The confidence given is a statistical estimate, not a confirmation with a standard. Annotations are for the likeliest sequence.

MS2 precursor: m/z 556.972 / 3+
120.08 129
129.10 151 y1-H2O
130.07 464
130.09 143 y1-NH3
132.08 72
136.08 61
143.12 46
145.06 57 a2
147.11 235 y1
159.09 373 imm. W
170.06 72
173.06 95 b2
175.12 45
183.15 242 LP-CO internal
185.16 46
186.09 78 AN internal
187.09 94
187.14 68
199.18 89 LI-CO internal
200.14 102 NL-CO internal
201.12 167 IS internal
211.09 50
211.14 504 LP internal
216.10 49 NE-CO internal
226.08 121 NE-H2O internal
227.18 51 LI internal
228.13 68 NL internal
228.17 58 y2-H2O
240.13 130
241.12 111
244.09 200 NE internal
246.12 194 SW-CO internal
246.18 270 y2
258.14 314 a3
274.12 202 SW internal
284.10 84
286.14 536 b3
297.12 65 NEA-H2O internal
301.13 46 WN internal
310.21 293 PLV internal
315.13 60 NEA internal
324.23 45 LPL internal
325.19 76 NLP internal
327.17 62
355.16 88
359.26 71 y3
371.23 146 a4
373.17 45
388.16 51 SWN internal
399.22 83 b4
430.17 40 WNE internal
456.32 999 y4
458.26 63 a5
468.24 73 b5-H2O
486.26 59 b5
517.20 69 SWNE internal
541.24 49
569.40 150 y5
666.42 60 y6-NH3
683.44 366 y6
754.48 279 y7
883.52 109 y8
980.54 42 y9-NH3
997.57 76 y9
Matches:
* N(+0.98)GLISWNEANLPLVK: 98%
Modified residues: deamidation on N1 | Molecular formula: C76H121N19O23 | Theoretical neutral mass: 1667.8883 Da | Explained intensity: 82% | Bond coverage: 13 of 14 | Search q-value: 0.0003 | Order taken from the database: N1-G2

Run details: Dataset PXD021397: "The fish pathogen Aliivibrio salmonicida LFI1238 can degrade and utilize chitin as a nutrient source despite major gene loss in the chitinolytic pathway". The sample was sourced from Aliivibrio salmonicida LFI1238. Sample details: strain: LFI1238; medium: minimal medium with 1% beta-chitin as sole carbon source; time: mid-exponential phase. Protein digestion was performed with trypsin. Acquisition: HCD on Q Exactive.